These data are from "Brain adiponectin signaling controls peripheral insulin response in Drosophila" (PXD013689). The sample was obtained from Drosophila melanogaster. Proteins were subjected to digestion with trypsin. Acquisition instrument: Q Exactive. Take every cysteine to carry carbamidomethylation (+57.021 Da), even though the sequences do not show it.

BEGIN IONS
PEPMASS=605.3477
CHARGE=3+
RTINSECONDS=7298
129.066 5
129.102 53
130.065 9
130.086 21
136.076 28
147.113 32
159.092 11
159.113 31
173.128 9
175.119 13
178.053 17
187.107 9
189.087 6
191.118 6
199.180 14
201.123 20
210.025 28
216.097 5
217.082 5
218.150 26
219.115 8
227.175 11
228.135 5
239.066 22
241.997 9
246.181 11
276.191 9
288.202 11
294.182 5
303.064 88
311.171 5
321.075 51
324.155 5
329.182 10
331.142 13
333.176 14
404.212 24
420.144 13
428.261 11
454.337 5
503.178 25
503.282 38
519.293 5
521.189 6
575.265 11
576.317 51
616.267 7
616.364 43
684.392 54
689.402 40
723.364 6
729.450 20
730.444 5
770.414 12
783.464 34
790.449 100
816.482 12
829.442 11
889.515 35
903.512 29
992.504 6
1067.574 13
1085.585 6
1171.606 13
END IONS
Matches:
- KLLVDDVQSSLLVADAK	99%
Modified residues: none | Theoretical neutral mass: 1813.0197 Da | Precursor mass error: +0.9 ppm | Share of listed intensity explained: 35% | Precursor neutral mass: 1813.021 Da
Annotation: y(1)-H2O 129.102; y(1)-NH3 130.086; y(1) 147.113; y(2)-NH3 201.123; y(2) 218.150; y(3) 333.176; y(4) 404.212; b(4) 454.337; y(5) 503.282; y(6) 616.364; b(6) 684.392; y(7) 729.450; b(7) 783.464; y(8) 816.482; y(9) 903.512; b(10)-H2O 1067.574; b(10) 1085.585